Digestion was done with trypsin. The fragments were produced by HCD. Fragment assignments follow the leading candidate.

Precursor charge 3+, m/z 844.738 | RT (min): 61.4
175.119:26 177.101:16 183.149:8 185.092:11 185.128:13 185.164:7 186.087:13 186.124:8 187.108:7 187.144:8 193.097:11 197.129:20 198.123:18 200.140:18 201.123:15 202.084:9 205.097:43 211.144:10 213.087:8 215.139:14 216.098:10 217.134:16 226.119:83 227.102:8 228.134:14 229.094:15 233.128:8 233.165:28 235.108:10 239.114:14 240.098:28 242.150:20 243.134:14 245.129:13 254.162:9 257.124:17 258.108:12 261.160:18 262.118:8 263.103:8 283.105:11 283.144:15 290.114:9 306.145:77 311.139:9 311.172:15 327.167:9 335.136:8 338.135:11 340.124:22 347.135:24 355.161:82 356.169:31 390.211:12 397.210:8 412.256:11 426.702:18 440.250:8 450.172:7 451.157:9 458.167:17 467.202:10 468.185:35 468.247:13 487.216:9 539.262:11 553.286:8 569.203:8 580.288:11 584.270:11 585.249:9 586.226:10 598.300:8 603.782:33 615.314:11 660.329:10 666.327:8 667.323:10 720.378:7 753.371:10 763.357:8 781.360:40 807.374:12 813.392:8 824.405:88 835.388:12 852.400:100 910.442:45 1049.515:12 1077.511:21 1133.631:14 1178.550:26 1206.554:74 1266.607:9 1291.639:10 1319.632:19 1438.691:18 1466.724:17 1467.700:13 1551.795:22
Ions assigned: 910.442 (y8) | 356.169 (b3) | 175.119 (y1) | 390.211 (y4) | 584.270 (b5) | 235.108 (b4-H2O^2+) | 1266.607 (b13) | 487.216 (b4) | 813.392 (y7) | 666.327 (y6)
Rank 1: AFHMPPSSGSAPVNLEPFFESAGR 0.90
PTMs: none | Share of listed intensity explained: 9% | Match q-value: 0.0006 | Peptide ends: one end was not made by the enzyme | Residues the ladder does not order: A1-H3, P6-V13, N14-E16, F19-E20, S21-G23